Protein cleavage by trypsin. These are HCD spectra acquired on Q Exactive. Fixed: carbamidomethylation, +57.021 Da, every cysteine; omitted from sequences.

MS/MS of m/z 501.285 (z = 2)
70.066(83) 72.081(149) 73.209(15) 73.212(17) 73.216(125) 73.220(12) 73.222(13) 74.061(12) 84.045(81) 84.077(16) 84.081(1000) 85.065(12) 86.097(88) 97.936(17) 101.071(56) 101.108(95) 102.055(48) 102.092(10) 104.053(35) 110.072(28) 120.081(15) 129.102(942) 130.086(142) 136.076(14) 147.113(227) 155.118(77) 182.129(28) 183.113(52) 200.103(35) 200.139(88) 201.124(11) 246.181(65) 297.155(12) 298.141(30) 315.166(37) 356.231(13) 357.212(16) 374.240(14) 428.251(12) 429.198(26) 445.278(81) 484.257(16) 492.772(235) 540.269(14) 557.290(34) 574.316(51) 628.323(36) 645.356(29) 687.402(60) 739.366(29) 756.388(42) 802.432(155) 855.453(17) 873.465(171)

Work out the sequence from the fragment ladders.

The precursor ion at m/z 501.285 carries charge 2+, so its neutral mass is 1000.555 Da.

Take water plus a proton (19.018) as the start and read the y series from the C-terminus:
y1 147.113: +128.095 = K
y2 246.181: +99.068 = V
y3 374.240: +128.059 = Q
y4 445.278: +71.038 = A
y5 574.316: +129.038 = E
y6 687.402: +113.086 = L/I
y7 802.432: +115.030 = D
y8 873.465: +71.033 = A
Subtract the last y ion from the whole peptide (MH+): 128.10 = K

Stepping through the b ions from the N-terminus, beginning from a proton (1.007):
b2 200.139: +199.132 = a gap that could be A + K
b3 315.166: +115.027 = D
b4 428.251: +113.085 = L/I
b5 557.290: +129.039 = E
b6 628.323: +71.033 = A
b7 756.388: +128.065 = Q
b8 855.453: +99.065 = V
From the last b ion up to MH+ less water: 128.10 = K

KADLEAQVK, calculated mass 1000.555 Da, is the peptide that was matched. The mass differences alone cannot distinguish L from I.

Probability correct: 99%
Peak annotations:
mz,ion
72.08,V immonium
84.05,E-H2O immonium
84.08,K-NH3 immonium
86.10,L/I immonium
101.07,Q immonium
101.11,a1
102.06,E immonium
129.10,y1-H2O
130.09,y1-NH3
147.11,y1
182.13,b2-H2O
183.11,b2-NH3
200.10,int(AQ)
200.14,b2
246.18,y2
297.16,b3-H2O
298.14,b3-NH3
315.17,b3
356.23,y3-H2O
357.21,y3-NH3
374.24,y3
428.25,b4
429.20,int(ADLE)
445.28,y4
492.77,precursor-NH3++
540.27,b5-NH3
557.29,b5
574.32,y5
628.32,b6
687.40,y6
739.37,b7-NH3
756.39,b7
802.43,y7
855.45,b8
873.47,y8